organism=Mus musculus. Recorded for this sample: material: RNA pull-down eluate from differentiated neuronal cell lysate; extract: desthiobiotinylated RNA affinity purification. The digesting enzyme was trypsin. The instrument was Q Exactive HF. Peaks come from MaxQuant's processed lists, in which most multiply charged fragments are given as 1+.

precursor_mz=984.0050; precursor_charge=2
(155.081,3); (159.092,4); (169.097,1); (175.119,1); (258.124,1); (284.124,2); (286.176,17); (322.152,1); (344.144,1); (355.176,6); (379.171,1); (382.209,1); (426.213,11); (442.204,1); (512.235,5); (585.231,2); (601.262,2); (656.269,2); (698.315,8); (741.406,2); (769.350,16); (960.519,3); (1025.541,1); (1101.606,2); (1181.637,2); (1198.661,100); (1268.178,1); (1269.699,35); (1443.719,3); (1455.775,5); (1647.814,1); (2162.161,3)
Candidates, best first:
1. LDDPAWAPGPSLLSLQMR (high)
Modifications: none; Chemical formula: C88H139N23O26S; Calculated monoisotopic mass: 1965.9982 Da; Error: -1.4 ppm; Cleavages seen: 6 of 17; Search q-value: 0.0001; Protein: DNA polymerase subunit gamma-1 (Polg, P54099); Species: Mus musculus
Fragment annotation: internal-PG at 155.081 | imm W at 159.092 | internal-PA at 169.097 | y(1) at 175.119 | internal-AW at 258.124 | internal-DPA at 284.124 | b(3) at 344.144 | internal-PAW at 355.176 | internal-PAWA at 426.213 | b(5) at 512.235 | b(6) at 698.315 | b(7) at 769.350 | y(10) at 1101.606 | y(11)-NH3 at 1181.637 | y(11) at 1198.661 | y(12) at 1269.699 | y(13) at 1455.775